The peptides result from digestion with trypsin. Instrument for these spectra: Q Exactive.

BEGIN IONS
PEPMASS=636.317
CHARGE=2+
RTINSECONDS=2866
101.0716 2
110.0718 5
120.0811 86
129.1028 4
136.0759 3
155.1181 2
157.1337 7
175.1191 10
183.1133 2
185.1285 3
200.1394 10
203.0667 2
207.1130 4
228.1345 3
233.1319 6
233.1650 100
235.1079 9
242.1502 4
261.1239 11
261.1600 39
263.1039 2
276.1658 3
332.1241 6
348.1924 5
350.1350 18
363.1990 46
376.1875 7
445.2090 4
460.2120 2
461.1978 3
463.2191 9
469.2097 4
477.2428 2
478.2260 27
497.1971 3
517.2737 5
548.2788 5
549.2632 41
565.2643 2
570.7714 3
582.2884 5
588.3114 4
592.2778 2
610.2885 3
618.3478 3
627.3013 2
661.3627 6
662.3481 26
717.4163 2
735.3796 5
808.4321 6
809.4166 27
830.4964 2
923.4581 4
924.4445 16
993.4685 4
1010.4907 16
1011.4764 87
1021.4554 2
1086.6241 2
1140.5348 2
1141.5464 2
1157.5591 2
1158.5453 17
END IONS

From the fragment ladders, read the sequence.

The 2+ precursor at m/z 636.317 corresponds to a neutral mass of 1270.619 Da.

y series, read from the C-terminus, starting from water plus a proton (19.018):
y1 175.1191: +156.1013 = R
y2 276.1658: +101.0467 = T
y3 363.1990: +87.0332 = S
y4 478.2260: +115.0270 = a mass that would fit D
y5 549.2632: +71.0372 = A
y6 662.3481: +113.0849 = L/I
y7 809.4166: +147.0685 = F
y8 924.4445: +115.0279 = D
y9 1011.4764: +87.0319 = S
y10 1158.5453: +147.0689 = F
The whole peptide (MH+) lies 113.08 above the last y ion, matching L/I

b series (read from the N-terminus; start 1.007, a proton):
b2 261.1600: +260.1527 = a gap, perhaps F + L/I
b3 348.1924: +87.0324 = S
b4 463.2191: +115.0267 = D
b5 610.2885: +147.0694 = F

What the steps support is LFSDFLA<115.0270>STR; they leave the rest open. I and L are not distinguished.

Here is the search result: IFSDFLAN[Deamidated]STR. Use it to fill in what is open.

115.0270: N[Deamidated], 115.027 by calculation
Its calculated mass is 1270.619 Da, and the precursor gives 1270.619.

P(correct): 0.99
Fragment ions: 233.1650 a2+, 1011.4764 y9+, 120.0811 F immonium, 363.1990 y3+, 549.2632 y5+, 261.1600 b2+, 809.4166 y7+, 478.2260 y4+, 662.3481 y6+, 350.1350 internal FSD, 1158.5453 y10+, 924.4445 y8+, 175.1191 y1+, 235.1079 internal FS, 463.2191 b4+, 157.1337 internal LA-CO, 376.1875 internal DFL, 332.1241 internal FSD-H2O, 582.2884 a5+, 348.1924 b3+, 207.1130 internal FS-CO, 993.4685 y9-H2O+, 445.2090 b4-H2O+, 185.1285 internal LA, 497.1971 internal FSDF, 461.1978 y4-NH3+, 276.1658 y2+, 610.2885 b5+, 570.7714 y10-H2O++, 263.1039 internal DF, 203.0667 internal SD, 1141.5464 y10-H2O+ isotope, 1140.5348 y10-H2O+, 592.2778 b5-H2O+, 460.2120 y4-H2O+